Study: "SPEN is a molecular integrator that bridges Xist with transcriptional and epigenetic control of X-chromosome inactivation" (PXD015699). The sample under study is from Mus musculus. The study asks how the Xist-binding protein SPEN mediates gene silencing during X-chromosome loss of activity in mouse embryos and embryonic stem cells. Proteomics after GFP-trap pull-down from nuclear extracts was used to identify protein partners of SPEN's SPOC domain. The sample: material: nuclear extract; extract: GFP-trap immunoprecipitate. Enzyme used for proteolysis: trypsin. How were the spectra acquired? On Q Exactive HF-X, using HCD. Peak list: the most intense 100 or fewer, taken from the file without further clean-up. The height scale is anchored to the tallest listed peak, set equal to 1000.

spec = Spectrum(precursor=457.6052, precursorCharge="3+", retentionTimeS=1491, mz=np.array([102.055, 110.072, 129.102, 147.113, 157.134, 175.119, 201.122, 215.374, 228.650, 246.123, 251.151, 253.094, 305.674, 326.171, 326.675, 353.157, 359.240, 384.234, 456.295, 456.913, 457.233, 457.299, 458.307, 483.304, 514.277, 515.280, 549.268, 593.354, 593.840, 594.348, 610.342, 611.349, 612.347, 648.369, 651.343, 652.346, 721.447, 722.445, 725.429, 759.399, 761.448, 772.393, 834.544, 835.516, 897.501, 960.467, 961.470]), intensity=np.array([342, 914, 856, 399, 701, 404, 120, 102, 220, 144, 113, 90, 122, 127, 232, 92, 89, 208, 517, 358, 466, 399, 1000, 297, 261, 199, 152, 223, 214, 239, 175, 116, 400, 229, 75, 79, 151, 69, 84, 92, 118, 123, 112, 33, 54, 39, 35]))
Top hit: ALNTHLKHPAIR
P(correct): 0.99
PTMs: none
Share of listed intensity explained: 27%
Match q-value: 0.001
Species: Mus musculus
Assigned peaks: Imm-H at 110.072, a2 at 157.134, y1 at 175.119, y5 at 593.354, y4(2+) at 228.650, y10(2+) at 593.840, y6 at 721.447, int(NTH) at 353.157, y3 at 359.240, y6 iso1 at 722.445, b8-18 at 897.501